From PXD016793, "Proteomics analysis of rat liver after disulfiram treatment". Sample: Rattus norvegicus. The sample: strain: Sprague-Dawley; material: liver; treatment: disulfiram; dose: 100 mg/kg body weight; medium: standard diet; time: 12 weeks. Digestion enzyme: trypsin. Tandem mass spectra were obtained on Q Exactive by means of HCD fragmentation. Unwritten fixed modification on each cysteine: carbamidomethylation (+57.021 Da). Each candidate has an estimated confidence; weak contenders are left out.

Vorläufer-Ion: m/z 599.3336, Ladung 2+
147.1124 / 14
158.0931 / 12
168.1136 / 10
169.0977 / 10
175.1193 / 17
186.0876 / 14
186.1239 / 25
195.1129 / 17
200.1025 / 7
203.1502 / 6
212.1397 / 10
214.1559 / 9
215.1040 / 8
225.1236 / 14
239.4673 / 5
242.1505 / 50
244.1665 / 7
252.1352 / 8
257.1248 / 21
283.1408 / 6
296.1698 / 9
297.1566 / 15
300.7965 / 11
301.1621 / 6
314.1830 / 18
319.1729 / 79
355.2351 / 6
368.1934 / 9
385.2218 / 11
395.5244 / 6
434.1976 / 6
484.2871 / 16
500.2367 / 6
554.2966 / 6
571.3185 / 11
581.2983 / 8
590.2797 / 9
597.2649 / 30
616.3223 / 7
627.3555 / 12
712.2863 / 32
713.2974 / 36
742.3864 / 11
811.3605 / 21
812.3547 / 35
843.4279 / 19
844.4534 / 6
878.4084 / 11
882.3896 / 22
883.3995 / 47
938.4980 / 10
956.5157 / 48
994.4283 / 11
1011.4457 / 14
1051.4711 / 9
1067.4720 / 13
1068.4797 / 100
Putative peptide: IQLTDHTNKK
Match probability: 99%
Alternatives: nothing close
Taxon: Rattus norvegicus; Order not fixed by the main ion series: I1-Q2, H6-K9
Annotation: y1 at 147.1124 | a2 at 214.1559 | b2-NH3 at 225.1236 | b2 at 242.1505 | y5^2 at 314.1830 | b3 at 355.2351 | b5 at 571.3185 | y5 at 627.3555 | y6 at 742.3864 | y7 at 843.4279 | y8-H2O at 938.4980 | y8 at 956.5157
Looks chimeric with: KGQAVDYDGSR (2+), giving y1 at 175.1193 | b2 at 186.1239 | y3 at 319.1729 | b4 at 385.2218 | y4 at 434.1976 | b5 at 484.2871 | y5 at 597.2649 | y6 at 712.2863 | y7 at 811.3605 | y10 at 1067.4720